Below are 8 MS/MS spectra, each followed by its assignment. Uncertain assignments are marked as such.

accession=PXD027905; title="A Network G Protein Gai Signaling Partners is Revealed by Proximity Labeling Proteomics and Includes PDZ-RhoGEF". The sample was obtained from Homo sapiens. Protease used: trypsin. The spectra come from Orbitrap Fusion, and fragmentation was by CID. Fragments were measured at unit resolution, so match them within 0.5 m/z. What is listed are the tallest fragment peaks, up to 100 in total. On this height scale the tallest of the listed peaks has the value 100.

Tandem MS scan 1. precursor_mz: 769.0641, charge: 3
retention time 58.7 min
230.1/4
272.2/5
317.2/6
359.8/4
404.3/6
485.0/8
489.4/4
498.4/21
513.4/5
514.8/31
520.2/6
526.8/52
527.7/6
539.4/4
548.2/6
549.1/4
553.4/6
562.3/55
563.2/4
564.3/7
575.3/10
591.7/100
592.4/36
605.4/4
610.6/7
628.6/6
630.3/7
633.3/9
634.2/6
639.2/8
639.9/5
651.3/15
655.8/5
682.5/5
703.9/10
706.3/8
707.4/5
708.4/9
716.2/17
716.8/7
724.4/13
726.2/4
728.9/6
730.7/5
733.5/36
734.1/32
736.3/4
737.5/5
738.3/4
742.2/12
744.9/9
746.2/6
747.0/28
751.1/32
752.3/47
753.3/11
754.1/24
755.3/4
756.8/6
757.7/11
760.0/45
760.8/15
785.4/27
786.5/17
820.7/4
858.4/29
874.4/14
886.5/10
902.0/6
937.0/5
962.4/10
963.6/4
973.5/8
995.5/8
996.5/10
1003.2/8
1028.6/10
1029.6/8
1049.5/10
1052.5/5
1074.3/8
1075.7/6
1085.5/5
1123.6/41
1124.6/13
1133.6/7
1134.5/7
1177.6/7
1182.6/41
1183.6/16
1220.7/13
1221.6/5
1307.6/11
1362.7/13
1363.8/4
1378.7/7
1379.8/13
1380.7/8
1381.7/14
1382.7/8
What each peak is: y4 = 706.3; y6 = 874.4; y8 = 1028.6; y8(2+) = 514.8; y9 = 1085.5; y10 = 1182.6; y10(2+) = 591.7; y12(2+) = 655.8; y13(2+) = 724.4; y18(2+) = 1003.2; b4 = 633.3; b6 = 858.4; b7 = 995.5; b7(2+) = 498.4; b8 = 1052.5; b8(2+) = 526.8; b9 = 1123.6; b16(2+) = 886.5; b3 or b9(2+) = 562.3; b9 iso1 = 1124.6; y10 iso1 = 1183.6
Match: [TMT6plex]-ATC[Carbamidomethyl]APQHGAPGPGPAD[Carbamidomethyl]ASK[TMT6plex] (70%); alternatively other (30%)
Measured neutral mass: 2304.170 Da

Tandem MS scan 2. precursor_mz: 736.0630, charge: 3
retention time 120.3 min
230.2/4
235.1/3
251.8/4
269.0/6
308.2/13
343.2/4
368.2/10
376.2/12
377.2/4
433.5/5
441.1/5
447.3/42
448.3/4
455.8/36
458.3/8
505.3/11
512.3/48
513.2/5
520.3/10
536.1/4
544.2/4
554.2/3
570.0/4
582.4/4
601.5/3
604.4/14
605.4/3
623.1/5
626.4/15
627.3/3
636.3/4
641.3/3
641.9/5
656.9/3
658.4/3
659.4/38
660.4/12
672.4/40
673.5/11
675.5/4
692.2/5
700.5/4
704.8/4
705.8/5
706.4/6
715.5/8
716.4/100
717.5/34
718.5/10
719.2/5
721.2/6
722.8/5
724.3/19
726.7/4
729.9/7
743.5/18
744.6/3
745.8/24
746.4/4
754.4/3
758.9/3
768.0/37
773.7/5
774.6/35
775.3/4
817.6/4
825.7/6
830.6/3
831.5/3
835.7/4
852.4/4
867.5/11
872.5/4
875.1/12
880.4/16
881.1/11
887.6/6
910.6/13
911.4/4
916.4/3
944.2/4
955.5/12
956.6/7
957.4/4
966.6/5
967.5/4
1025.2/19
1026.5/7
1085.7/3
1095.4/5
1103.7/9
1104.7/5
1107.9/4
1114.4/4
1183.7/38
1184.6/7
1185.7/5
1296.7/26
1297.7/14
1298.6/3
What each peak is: y1 = 376.2; y2 = 447.3; y4 = 659.4; y5 = 716.4; y6 = 910.6; y6(2+) = 455.8; y9(2+) = 626.4; y12(2+) = 768.0; y14(2+) = 875.1; b1 = 343.2; b2 = 458.3; b4 = 672.4; b5 = 743.5; b7 = 955.5; b9 = 1183.7; b10 = 1296.7; b11(2+) = 745.8; b12(2+) = 774.6; b14(2+) = 880.4; y12(3+) or y7(2+) = 512.3; y1 iso1 = 377.2; y2 iso1 = 448.3; y4 iso1 = 660.4; b4 iso1 = 673.5; y5 iso1 = 717.5; b5 iso1 = 744.6; y6 iso1 = 911.4; b7 iso1 = 956.6; b9 iso1 = 1184.6; b10 iso1 = 1297.7
Match: [TMT6plex]-IDVDAPDIDIH[Carbamidomethyl]GPDAK[TMT6plex] (75%); alternatively other (25%)
Measured neutral mass: 2205.167 Da

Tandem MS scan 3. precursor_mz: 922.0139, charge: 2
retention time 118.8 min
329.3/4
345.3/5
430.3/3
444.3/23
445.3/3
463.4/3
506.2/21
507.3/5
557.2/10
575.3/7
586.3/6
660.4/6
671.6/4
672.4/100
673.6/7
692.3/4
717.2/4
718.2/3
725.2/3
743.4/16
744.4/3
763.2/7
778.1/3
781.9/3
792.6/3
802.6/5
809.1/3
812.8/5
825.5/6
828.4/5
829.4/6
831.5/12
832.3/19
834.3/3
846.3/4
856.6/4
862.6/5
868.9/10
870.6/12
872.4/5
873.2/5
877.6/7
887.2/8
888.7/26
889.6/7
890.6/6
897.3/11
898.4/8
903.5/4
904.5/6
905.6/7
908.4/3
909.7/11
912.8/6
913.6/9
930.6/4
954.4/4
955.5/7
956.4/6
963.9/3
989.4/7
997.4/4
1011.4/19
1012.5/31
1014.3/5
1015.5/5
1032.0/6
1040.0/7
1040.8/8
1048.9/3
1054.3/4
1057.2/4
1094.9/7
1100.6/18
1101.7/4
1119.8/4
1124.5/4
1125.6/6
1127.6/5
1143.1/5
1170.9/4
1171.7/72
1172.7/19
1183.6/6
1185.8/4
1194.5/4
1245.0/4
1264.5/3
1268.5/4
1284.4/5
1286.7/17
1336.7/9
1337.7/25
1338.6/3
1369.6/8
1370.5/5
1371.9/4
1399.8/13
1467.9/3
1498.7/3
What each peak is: y4 = 660.4; y6 = 888.7; y8 = 1100.6; y9 = 1171.7; y10 = 1286.7; y11 = 1399.8; b1 = 329.3; b2 = 444.3; b3 = 557.2; b4 = 672.4; b5 = 743.4; b7 = 955.5; b9 = 1183.6; b12 = 1467.9; y6-18 = 870.6; b2 iso1 = 445.3; b4 iso1 = 673.6; b5 iso1 = 744.4; y6 iso1 = 889.6; y8 iso1 = 1101.7; y9 iso1 = 1172.7
Match: [TMT6plex]-VDIN[Deamidated]APDVEVQGK[TMT6plex] (99%)
Formula: C75[13C]8H137N17[15N]2O27 | Measured neutral mass: 1842.013 Da

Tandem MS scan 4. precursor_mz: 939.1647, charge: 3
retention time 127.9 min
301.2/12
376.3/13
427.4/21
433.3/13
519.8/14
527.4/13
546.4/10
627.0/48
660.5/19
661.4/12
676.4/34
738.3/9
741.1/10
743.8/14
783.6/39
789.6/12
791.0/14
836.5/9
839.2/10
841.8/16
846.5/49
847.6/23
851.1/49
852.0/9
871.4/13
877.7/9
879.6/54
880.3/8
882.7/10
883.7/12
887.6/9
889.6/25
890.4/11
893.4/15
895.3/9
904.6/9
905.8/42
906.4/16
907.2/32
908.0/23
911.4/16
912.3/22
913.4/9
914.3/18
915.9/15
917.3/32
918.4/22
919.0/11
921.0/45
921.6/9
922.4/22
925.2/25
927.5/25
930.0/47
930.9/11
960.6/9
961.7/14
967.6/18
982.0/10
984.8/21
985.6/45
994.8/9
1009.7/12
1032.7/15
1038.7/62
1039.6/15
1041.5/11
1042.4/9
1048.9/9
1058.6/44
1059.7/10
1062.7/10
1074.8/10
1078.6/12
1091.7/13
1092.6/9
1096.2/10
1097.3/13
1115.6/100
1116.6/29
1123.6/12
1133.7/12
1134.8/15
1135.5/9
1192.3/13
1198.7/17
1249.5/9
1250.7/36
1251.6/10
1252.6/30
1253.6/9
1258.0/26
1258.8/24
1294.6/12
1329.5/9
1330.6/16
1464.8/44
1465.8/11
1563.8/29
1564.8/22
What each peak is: no assignments
Match: unknown
Measured neutral mass: 2814.472 Da

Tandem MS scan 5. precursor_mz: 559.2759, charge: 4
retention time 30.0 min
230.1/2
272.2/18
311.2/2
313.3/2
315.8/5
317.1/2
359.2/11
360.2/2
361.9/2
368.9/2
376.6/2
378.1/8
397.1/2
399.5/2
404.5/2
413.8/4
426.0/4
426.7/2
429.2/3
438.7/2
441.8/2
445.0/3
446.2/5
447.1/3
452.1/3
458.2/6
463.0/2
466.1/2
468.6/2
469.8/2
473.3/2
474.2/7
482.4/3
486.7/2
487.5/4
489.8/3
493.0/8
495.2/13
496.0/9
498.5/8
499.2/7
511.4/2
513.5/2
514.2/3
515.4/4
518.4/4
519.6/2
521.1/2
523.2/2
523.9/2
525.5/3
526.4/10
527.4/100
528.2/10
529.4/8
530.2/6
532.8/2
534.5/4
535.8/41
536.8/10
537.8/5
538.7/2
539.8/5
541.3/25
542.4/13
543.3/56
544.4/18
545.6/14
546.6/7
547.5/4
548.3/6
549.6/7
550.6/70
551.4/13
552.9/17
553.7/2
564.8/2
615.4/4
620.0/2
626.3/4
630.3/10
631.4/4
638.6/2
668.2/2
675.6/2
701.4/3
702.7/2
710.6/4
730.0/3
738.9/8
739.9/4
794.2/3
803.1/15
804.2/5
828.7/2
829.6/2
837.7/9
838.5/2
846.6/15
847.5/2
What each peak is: y3 = 359.2; y4 = 446.2; y5 = 543.3; y5(2+) = 272.2; y6 = 630.3; y15(3+) = 495.2; b4 = 615.4; b13(2+) = 738.9; b13(3+) = 493.0; b14(2+) = 803.1; b14(3+) = 535.8; b15(2+) = 846.6; b3-17 = 541.3; y3 iso1 = 360.2; y5 iso1 = 544.4; y6 iso1 = 631.4
Match: [TMT6plex]-QSLGHGQH[Carbamidomethyl]GSGSGQSPSPSR (45%); alternatively [TMT6plex]-QSLGH[Carbamidomethyl]GQHGSGSGQSPSPSR (15%); alternatively other (40%)
Same sequence; the site is what is uncertain.
Measured neutral mass: 2233.074 Da

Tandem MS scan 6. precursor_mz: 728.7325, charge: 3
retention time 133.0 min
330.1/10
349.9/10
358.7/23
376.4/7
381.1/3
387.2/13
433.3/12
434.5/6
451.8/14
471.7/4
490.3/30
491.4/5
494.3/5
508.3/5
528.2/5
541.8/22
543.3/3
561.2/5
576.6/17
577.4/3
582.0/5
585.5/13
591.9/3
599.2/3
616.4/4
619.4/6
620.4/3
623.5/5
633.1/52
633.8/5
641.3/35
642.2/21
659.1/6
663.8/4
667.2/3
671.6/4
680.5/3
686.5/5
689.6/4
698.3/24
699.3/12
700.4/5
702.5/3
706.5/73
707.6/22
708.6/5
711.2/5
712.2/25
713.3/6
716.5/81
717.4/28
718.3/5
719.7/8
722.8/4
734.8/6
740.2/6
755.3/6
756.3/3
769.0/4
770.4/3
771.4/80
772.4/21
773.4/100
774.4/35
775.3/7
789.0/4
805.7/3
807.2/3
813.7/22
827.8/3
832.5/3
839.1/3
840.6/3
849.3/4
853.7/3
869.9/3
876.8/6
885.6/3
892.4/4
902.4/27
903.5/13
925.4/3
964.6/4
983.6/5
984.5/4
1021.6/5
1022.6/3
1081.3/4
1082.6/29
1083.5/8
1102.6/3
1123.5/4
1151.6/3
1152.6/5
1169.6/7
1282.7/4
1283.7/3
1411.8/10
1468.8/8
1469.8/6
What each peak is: y1 = 376.4; y2 = 433.3; y3 = 619.4; y4 = 716.5; y4(2+) = 358.7; y5 = 773.4; y5(2+) = 387.2; y6 = 902.4; y6(2+) = 451.8; y8 = 1102.6; b3 = 543.3; b5 = 771.4; b7 = 983.6; b8 = 1082.6; b8(2+) = 541.8; b9 = 1169.6; b9(2+) = 585.5; b10 = 1282.7; b11 = 1411.8; b11(2+) = 706.5; b12 = 1468.8; b9-18 = 1151.6; b9-18(2+) = 576.6; b10-18(2+) = 633.1; y11-18(2+) or y4-18 = 698.3; y3 iso1 = 620.4; y4 iso1 = 717.4; b5 iso1 = 772.4; y5 iso1 = 774.4; y6 iso1 = 903.5; b8 iso1 = 1083.5; b10 iso1 = 1283.7; b12 iso1 = 1469.8
Match: [TMT6plex]-VDVEVPDVSLEGPE[Carbamidomethyl]GK[TMT6plex] (75%); alternatively other (25%)
Measured neutral mass: 2183.176 Da

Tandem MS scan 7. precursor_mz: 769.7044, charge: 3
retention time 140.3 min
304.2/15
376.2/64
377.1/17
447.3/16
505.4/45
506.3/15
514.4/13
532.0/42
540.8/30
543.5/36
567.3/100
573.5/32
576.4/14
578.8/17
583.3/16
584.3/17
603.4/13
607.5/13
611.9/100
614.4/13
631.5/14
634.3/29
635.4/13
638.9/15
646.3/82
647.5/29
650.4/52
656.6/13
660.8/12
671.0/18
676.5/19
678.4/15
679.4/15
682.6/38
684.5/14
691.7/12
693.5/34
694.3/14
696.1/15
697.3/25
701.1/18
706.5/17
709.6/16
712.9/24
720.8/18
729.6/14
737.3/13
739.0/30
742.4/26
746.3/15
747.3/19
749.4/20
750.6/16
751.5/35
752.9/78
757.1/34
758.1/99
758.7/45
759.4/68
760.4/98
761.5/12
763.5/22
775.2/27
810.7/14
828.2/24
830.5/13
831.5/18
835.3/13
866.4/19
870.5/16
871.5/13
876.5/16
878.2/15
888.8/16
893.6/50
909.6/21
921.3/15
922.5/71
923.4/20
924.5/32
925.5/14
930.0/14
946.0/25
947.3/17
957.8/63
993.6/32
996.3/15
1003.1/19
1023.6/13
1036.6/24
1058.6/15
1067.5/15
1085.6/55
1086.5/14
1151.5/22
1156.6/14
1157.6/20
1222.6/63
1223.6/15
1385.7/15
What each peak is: y2 = 304.2; y5 = 646.3; y6 = 759.4; y7 = 922.5; y8 = 1085.6; y8(2+) = 543.5; y9 = 1156.6; y9(2+) = 578.8; y10(2+) = 614.4; y15(2+) = 893.6; b3 = 650.4; b4 = 763.5; b8 = 1151.5; b8(2+) = 576.4; b9 = 1222.6; b9(2+) = 611.9; b10 = 1385.7; b10(2+) = 693.5; b12(2+) = 831.5; b14(2+) = 946.0; y6-17 = 742.4; b8-18(2+) = 567.3; b10-18(2+) = 684.5; b6 or b15-18(2+) = 993.6; y5 iso1 = 647.5; y7 iso1 = 923.4; y8 iso1 = 1086.5; b9 iso1 = 1223.6
Match: [TMT6plex]-EYQLN[Deamidated]DSAAYYLNDLER (98%)
Formula: C99[13C]4H152N23[15N]O36 | Measured neutral mass: 2306.091 Da

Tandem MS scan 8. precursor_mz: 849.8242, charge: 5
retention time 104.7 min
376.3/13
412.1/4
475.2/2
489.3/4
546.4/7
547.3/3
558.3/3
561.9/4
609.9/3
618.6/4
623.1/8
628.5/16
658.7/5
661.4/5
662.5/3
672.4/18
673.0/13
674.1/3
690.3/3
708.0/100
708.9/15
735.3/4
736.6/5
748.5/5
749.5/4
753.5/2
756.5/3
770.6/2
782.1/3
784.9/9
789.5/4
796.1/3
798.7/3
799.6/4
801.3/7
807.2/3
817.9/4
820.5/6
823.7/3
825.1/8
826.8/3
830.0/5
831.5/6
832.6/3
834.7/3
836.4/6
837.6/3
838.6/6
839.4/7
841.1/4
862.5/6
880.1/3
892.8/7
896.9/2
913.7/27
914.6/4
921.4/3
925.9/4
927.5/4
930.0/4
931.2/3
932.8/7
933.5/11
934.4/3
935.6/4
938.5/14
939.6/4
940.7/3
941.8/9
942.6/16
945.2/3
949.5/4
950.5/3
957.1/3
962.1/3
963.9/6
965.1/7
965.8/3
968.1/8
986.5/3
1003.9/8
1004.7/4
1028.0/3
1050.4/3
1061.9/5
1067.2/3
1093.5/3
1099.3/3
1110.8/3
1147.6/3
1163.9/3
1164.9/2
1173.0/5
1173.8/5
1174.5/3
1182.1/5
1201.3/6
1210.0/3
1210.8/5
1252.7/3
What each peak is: y1 = 376.3; y2 = 489.3; y4 = 661.4; y5 = 748.5; y6 = 862.5; y7 = 949.5; b10(2+) = 623.1; b11(2+) = 672.4; b12(2+) = 708.0; b14(2+) = 784.9; b16(2+) = 913.7; b17(2+) = 941.8; y4 iso1 = 662.5; y7 iso1 = 950.5
Match: [TMT6plex]-STRPGSSDINVAPGEQGPDQEETNTLVANTSNSN[Deamidated]GLK[TMT6plex] via the M+1 peak (90%)
Formula: C169[13C]8H289N49[15N]2O69 | Measured neutral mass: 4244.085 Da (M+1 peak)